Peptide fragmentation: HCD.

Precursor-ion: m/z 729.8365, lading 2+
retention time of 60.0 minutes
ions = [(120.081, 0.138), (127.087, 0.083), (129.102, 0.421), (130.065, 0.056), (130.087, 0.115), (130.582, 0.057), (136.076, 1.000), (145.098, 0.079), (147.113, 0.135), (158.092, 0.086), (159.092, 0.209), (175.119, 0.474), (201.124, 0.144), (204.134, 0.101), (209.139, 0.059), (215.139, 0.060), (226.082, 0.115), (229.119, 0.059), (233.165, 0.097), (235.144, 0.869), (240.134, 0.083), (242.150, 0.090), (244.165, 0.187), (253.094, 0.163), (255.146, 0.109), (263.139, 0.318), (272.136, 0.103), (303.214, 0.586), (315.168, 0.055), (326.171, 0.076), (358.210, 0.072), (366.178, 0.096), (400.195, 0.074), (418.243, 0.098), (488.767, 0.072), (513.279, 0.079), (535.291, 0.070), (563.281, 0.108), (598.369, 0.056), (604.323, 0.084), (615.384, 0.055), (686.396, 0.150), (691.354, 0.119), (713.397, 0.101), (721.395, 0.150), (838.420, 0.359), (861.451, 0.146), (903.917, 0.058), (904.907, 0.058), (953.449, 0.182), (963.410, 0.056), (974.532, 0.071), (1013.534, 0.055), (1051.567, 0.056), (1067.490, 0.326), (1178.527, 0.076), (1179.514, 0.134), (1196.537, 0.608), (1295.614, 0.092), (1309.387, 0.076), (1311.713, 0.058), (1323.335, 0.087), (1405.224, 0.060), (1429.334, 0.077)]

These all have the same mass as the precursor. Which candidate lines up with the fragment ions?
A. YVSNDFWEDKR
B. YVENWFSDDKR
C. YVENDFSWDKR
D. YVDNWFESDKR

YVENDFSWDKR (C).

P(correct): 0.99
Annotation:
y1: 175.12
y2: 303.21
y3: 418.24
y4: 604.32
y5: 691.35
y6: 838.42
y7: 953.45
y8: 1067.49
y9: 1196.54
y10: 1295.61
b2: 263.14
y1-NH3: 158.09
y9-H2O: 1178.53
y9-NH3: 1179.51
a2: 235.14
internal-VE-CO: 201.12
internal-VE: 229.12
imm(F): 120.08
imm(Y): 136.08
imm(W): 159.09